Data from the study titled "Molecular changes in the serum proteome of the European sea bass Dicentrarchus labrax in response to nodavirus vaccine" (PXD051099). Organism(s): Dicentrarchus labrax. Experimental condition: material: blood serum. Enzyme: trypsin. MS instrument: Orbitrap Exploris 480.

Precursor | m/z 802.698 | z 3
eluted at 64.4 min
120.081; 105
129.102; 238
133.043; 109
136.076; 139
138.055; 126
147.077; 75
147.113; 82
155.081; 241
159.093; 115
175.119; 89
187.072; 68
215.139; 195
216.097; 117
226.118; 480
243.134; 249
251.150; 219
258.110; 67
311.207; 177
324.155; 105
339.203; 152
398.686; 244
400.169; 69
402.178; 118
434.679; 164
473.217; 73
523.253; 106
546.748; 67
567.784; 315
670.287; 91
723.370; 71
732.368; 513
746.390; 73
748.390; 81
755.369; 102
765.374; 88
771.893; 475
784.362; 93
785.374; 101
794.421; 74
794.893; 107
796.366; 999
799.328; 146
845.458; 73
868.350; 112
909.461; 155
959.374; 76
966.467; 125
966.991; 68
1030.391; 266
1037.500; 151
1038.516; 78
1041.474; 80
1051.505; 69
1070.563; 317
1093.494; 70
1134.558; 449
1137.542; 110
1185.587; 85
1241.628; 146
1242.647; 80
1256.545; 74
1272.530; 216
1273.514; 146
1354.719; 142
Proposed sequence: LEPPEAQM[Oxidation]EC[Carbamidomethyl]APGALPEM[Oxidation]FTR (confidence 90%)
Formula: C102H160N26O35S3
Calculated monoisotopic mass: 2405.0702 Da
Bond coverage: 7 of 20
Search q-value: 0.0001
Source protein: Cystatin kininogen-type domain-containing protein (kng1, A0A8P4KQN8)
Protein positions: 324-344
Taxon: Dicentrarchus labrax
Order taken from the database: L1-E2, P3-Q7, M8-A11, G13-A14, P16-T20
Peaks accounted for: 120.081 imm. F, 133.043 imm. C(cam), 175.119 y1, 215.139 a2, 226.118 int. APG, 243.134 b2, 324.155 int. EPP, 339.203 int. PGAL, 398.686 y6++, 523.253 int. PPEAQ, 567.784 y10++, 670.287 int. PPEAQM[Oxidation], 732.368 y6-CH4SO, 765.374 b7, 796.366 y6, 909.461 y7, 1037.500 y9, 1070.563 y10-CH4SO, 1134.558 y10, 1272.530 b11